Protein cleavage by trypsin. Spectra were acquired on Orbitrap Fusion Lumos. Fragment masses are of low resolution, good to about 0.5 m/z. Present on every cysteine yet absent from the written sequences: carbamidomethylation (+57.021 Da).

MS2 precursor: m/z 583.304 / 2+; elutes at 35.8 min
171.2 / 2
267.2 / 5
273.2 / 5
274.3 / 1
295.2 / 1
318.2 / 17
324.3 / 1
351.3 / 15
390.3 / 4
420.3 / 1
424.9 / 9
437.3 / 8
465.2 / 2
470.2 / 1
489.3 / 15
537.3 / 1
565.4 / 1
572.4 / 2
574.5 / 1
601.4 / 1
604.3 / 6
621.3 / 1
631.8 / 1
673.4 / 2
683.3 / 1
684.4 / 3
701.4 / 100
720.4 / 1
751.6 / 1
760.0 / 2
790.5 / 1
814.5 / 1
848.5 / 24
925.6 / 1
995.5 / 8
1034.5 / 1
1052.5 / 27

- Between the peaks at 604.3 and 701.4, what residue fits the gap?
  The residue matching the gap of 97.1 is proline (P), residue mass 97.1.

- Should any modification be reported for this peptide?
  No modification to report.

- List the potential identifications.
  {"IGFFPDVGASR": 0.99}

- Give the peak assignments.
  [(390.3, "y4"), (489.3, "y5"), (604.3, "y6"), (701.4, "y7"), (351.3, "y7++"), (848.5, "y8"), (424.9, "y8++"), (995.5, "y9"), (1052.5, "y10"), (171.2, "b2"), (318.2, "b3"), (684.4, "y7-NH3"), (437.3, "a4")]

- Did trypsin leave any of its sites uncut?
  It has none.

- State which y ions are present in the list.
  y4, y5, y6, y7, y8, y9 and y10.